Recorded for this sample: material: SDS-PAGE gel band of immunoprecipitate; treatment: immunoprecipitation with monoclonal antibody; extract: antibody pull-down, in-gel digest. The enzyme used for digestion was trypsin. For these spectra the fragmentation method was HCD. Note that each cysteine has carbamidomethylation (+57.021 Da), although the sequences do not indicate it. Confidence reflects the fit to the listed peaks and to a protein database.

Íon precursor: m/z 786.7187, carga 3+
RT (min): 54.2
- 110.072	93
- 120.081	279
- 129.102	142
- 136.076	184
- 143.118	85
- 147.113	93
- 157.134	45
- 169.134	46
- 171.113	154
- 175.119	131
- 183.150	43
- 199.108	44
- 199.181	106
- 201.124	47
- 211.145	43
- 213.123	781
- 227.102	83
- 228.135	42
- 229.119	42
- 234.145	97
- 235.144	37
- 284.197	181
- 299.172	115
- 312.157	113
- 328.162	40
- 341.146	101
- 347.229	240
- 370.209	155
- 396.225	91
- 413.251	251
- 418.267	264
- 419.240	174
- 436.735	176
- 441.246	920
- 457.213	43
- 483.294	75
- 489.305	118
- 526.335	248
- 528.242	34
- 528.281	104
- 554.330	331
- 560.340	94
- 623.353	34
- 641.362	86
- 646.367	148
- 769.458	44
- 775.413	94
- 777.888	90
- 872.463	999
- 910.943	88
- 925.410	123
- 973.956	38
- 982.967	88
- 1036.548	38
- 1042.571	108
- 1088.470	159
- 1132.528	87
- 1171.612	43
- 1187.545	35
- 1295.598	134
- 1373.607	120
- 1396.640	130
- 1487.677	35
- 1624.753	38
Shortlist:
1. FEAHPN(deam)DLYVEGLPENIPFR	0.85
Modified residues: deamidation on N6 | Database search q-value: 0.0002 | Source protein: General transcription factor II-I (GTF2I, P78347) | Neutral mass: 2357.134 Da | Order not fixed by the main ion series: F1-L8, N16-I17, P18-F19
Fragment ions:
- 110.072	93 [immonium H]
- 120.081	279 [immonium F]
- 129.102	142 [?]
- 136.076	184 [immonium Y]
- 143.118	85 [?]
- 147.113	93 [?]
- 157.134	45 [?]
- 169.134	46 [?]
- 171.113	154 [?]
- 175.119	131 [y1]
- 183.150	43 [?]
- 199.108	44 [?]
- 199.181	106 [?]
- 201.124	47 [?]
- 211.145	43 [?]
- 213.123	781 [?]
- 227.102	83 [?]
- 228.135	42 [?]
- 229.119	42 [?]
- 234.145	97 [?]
- 235.144	37 [?]
- 284.197	181 [?]
- 299.172	115 [?]
- 312.157	113 [?]
- 328.162	40 [?]
- 341.146	101 [PEN internal]
- 347.229	240 [?]
- 370.209	155 [?]
- 396.225	91 [?]
- 413.251	251 [?]
- 418.267	264 [?]
- 419.240	174 [y3]
- 436.735	176 [y7^2]
- 441.246	920 [?]
- 457.213	43 [?]
- 483.294	75 [?]
- 489.305	118 [?]
- 526.335	248 [?]
- 528.242	34 [?]
- 528.281	104 [?]
- 554.330	331 [?]
- 560.340	94 [?]
- 623.353	34 [?]
- 641.362	86 [?]
- 646.367	148 [y5]
- 769.458	44 [?]
- 775.413	94 [y6]
- 777.888	90 [?]
- 872.463	999 [y7]
- 910.943	88 [?]
- 925.410	123 [b8]
- 973.956	38 [?]
- 982.967	88 [?]
- 1036.548	38 [?]
- 1042.571	108 [y9]
- 1088.470	159 [b9]
- 1132.528	87 [?]
- 1171.612	43 [y10]
- 1187.545	35 [b10]
- 1295.598	134 [?]
- 1373.607	120 [b12]
- 1396.640	130 [?]
- 1487.677	35 [?]
- 1624.753	38 [?]